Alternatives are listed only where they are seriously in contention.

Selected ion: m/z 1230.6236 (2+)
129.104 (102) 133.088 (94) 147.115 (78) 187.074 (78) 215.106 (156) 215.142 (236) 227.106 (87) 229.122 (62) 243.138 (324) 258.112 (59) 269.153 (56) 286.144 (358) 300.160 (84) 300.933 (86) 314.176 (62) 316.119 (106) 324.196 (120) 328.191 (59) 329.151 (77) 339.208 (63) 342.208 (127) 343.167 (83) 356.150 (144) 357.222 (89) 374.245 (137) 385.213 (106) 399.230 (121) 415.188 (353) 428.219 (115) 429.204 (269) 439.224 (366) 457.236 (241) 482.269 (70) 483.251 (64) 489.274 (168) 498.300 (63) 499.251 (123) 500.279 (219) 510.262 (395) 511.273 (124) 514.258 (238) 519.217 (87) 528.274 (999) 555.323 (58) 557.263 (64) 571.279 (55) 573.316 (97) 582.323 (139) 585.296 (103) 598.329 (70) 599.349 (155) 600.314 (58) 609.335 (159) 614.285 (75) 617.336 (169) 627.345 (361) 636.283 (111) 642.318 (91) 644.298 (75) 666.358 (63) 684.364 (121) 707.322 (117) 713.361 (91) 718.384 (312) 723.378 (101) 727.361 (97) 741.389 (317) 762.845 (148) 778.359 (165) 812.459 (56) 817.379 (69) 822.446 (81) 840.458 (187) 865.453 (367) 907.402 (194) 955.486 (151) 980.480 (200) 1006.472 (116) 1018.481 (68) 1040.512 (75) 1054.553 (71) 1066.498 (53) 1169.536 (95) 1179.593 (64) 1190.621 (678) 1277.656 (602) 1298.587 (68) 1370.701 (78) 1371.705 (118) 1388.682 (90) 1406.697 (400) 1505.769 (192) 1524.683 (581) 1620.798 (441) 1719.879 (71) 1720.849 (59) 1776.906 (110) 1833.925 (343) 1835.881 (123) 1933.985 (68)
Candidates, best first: {"EIVDAVGGVDVESPLDFTQDNIK": "near certain, 99%"}
PTMs: none
Calculated monoisotopic mass: 2459.2068 Da
Error: +10.5 ppm
Explained intensity: 64%
Bonds covered: 19 of 22
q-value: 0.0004
Protein match: Polyisoprenyl-teichoic acid--peptidoglycan teichoic acid transferase TagU (tagU, A0A7Z8D0E8)
Location: 153-175
Protein's organism: Carnobacterium divergens
Peak assignments:
mz,ion
147.12,y1
374.25,y3
489.27,y4
617.34,y5
718.38,y6
865.45,y7
980.48,y8
1190.62,y10
1277.66,y11
1406.70,y12
1505.77,y13
1620.80,y14
1719.88,y15
1833.93,y17
243.14,b2
342.21,b3
457.24,b4
528.27,b5
627.35,b6
684.36,b7
741.39,b8
840.46,b9
955.49,b10
1054.55,b11
129.10,y1-H2O
357.22,y3-NH3
1388.68,y12-H2O
324.20,b3-H2O
439.22,b4-H2O
510.26,b5-H2O
609.34,b6-H2O
666.36,b7-H2O
723.38,b8-H2O
822.45,b9-H2O
215.14,a2
500.28,a5
599.35,a6
812.46,a9
187.07,int(DA)
215.11,int(VD)
229.12,int(VE)
286.14,int(VDA)
314.18,int(VDV)
328.19,int(IVD)
329.15,int(GGVD)
343.17,int(DNI)
385.21,int(VDAV)
399.23,int(IVDA)

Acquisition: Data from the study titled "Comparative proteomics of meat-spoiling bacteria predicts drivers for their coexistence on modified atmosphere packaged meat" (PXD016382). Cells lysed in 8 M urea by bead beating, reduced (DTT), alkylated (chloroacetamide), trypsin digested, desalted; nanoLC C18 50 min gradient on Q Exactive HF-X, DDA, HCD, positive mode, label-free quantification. Recorded for this sample: material: bacterial cells; medium: meat simulation medium; time: exponential growth phase. Proteins were digested with trypsin. Spectra from Q Exactive HF-X, fragmentation method HCD.